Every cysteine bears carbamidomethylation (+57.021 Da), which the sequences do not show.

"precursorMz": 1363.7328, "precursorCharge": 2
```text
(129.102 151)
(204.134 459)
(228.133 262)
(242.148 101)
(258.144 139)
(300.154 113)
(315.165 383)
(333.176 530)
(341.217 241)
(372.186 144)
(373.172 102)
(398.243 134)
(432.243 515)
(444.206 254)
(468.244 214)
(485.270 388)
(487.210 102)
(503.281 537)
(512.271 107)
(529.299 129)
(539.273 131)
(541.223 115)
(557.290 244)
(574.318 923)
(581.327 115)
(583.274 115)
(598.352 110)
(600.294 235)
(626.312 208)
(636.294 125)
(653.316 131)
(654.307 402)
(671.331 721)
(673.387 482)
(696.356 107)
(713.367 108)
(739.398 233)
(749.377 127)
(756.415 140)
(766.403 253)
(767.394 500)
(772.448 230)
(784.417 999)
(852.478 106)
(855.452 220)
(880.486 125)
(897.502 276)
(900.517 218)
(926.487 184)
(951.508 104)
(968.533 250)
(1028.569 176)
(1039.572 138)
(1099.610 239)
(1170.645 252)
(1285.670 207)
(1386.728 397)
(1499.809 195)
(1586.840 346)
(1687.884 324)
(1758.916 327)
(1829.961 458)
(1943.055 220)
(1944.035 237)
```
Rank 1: LADSGLNIIAATSLTDAAQQVVAAVEGK 0.99
Molecular formula: C117H200N32O42
Calculated monoisotopic mass: 2725.4498 Da
Mass error: +0.5 ppm
Matched intensity: 82%
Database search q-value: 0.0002
Precursor neutral mass: 2725.451 Da
Fragment matches: 784.417 b8; 574.318 y6; 671.331 b7; 503.281 y5; 333.176 y3; 432.243 y4; 767.394 b8-NH3; 673.387 y7; 204.134 y2; 1829.961 y19; 654.307 b7-NH3; 1386.728 y14; 485.270 y5-H2O; 315.165 y3-H2O; 1586.840 y16; 1758.916 y18; 1687.884 y17; 897.502 b9; 228.133 internal LN; 444.206 b5; 766.403 b8-H2O; 1170.645 y12; 968.533 b10; 557.290 b6; 341.217 internal LNI; 1099.610 y11; 772.448 y8; 1943.055 y20; 900.517 y9; 1285.670 y13; 1499.809 y15; 1028.569 y10; 129.102 y1-H2O; 372.186 internal SGLN; 258.144 internal SGL; 1039.572 b11; 653.316 b7-H2O; 539.273 b6-H2O; 529.299 a6; 880.486 b9-NH3; 300.154 b3; 951.508 b10-NH3; 373.172 internal DSGL; 242.148 internal VAA

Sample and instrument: The peptides come from proteins digested with trypsin. Mass spectrometer Q Exactive HF, fragmentation HCD.